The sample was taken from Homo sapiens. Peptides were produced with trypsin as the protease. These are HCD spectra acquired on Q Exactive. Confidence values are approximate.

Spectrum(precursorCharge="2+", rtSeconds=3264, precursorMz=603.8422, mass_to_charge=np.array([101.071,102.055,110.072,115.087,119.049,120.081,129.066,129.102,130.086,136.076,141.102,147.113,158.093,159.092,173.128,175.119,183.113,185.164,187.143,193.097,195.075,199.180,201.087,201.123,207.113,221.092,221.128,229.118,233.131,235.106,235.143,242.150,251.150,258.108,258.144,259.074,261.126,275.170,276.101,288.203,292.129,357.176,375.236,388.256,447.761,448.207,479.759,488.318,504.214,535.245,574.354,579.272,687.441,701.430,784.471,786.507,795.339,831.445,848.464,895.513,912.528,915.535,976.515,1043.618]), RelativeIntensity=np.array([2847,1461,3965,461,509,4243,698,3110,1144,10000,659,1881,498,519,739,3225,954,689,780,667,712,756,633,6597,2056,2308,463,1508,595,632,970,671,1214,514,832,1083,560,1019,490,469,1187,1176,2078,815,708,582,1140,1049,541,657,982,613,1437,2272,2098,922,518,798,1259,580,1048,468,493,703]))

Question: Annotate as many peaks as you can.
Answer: y1 +K (147.113); y2 +Q (275.170); y3 +L (388.256); y5 +SV (574.354); y6 +I (687.441); y7 +V (786.507); y10 +GAE (1043.618); b2 +YG (221.092); b3 +A (292.129); y1-H2O (129.102); y1-NH3 (130.086); y2-NH3 (258.144); a2 (193.097); GAE internal (258.108); GAEV internal (357.176); imm. Q (101.071); imm. E (102.055); imm. Y (136.076)

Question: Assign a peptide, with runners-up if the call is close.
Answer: YGAEVISVLQK, very strong, 99%